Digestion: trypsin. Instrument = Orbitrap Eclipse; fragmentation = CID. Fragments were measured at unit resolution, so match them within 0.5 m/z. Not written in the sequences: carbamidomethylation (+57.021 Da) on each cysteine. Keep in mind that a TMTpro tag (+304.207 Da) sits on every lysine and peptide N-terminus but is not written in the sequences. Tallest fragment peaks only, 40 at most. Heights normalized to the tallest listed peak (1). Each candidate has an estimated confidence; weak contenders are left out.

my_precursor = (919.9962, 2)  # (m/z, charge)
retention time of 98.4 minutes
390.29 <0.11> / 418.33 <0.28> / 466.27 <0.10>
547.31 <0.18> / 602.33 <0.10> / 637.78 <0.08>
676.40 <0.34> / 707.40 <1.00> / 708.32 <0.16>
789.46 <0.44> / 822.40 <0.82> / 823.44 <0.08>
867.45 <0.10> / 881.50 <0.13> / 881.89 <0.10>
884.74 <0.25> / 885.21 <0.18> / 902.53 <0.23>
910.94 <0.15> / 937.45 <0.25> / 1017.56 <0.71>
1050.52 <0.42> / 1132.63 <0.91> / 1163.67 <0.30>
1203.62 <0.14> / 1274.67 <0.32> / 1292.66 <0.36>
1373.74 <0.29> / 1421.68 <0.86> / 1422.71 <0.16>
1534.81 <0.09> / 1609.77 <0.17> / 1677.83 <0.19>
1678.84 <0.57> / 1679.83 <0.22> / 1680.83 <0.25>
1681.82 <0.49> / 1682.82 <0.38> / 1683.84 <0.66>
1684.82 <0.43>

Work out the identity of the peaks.
a_1 at 390.29 | b_1 at 418.33 | y_4 at 466.27 | b_2 at 547.31 | y_12-H2O 2+ at 637.78 | b_3 at 676.40 | y_7 at 707.40 | y_7 iso1 at 708.32 | b_4 at 789.46 | y_8 at 822.40 | y_8 iso1 at 823.44 | b_5 at 902.53 | p-H2O 2+ at 910.94 | y_9 at 937.45 | b_6 at 1017.56 | y_10 at 1050.52 | b_7 at 1132.63 | y_11 at 1163.67 | b_8 at 1203.62 | b_9 at 1274.67 | y_12 at 1292.66 | b_10 at 1373.74 | y_13 at 1421.68 | y_13 iso1 at 1422.71

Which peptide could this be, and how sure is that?
IEEILDDAAVYAGR [near certain]

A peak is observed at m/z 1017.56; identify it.
The peak at m/z 1017.56 is the ion b_6, which here means the first 6 residues (IEEILD), charge 1+.